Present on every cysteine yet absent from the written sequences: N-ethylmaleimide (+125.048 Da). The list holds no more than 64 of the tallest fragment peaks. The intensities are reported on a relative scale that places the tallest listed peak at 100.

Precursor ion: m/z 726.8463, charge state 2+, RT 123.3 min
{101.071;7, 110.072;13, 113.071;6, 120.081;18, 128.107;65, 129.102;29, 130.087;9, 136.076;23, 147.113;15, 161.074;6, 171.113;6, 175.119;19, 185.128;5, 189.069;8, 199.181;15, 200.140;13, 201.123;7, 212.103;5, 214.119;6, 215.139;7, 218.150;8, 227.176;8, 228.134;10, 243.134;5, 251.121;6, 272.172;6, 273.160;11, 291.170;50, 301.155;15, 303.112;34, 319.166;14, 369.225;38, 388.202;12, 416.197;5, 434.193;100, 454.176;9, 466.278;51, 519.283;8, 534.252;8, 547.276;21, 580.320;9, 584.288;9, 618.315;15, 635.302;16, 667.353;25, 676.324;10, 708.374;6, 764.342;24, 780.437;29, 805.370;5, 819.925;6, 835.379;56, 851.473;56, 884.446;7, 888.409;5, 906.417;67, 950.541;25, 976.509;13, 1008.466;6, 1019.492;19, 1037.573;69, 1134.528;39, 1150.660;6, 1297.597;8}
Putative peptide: (ac)-LYDLAAETNSDAK
Reliability: probable, 85%
Modified residues: acetylation on the N-terminus
Theoretical neutral mass: 1451.6780 Da
Matched intensity: 52%
Bonds covered: 10 of 12
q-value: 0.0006
From protein: HMG-coA reductase degradation 3, isoform A (Hrd3, Q9V415)
Neutral mass: 1451.678 Da
Fragment assignments: 434.193 = b3 | 906.417 = y9 | 128.107 = a1 | 835.379 = y8 | 291.170 = a2 | 1134.528 = y11 | 129.102 = y1-H2O | 764.342 = y7 | 136.076 = Y immonium | 547.276 = b4 | 1019.492 = y10 | 635.302 = y6 | 147.113 = y1 | 618.315 = b5 | 301.155 = b2-H2O | 319.166 = b2 | 200.140 = y2-H2O | 130.087 = y1-NH3 | 218.150 = y2 | 1297.597 = y12 | 519.283 = a4 | 534.252 = y5 | 201.123 = y2-NH3 | 185.128 = int. LA | 888.409 = y9-H2O

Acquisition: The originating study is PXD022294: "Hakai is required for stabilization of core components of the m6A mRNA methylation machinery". Sample source (organism): Drosophila melanogaster. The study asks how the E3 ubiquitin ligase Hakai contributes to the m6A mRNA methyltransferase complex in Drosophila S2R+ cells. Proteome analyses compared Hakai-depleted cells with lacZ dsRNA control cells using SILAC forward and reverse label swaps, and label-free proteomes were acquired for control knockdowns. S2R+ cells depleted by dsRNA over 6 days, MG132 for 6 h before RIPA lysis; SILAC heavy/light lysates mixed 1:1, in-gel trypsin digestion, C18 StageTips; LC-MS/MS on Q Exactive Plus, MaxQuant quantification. Sample details: strain: S2R+; material: cells; genotype: control knockdown (lacZ dsRNA). The protease here was trypsin. Spectra were recorded on Q Exactive Plus using HCD fragmentation.